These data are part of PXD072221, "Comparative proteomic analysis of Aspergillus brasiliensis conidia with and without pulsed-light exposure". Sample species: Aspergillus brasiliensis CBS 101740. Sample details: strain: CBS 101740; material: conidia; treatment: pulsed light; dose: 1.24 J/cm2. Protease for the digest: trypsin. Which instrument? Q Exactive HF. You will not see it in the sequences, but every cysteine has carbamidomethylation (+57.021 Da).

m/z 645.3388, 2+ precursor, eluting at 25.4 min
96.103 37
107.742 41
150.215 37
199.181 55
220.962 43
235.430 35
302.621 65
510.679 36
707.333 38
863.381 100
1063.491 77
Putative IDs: {"ILTVGEQGTESR": "low"}
Neutral mass: 1288.663 Da
Assigned peaks: y8 at 863.38; y10 at 1063.49; a2 at 199.18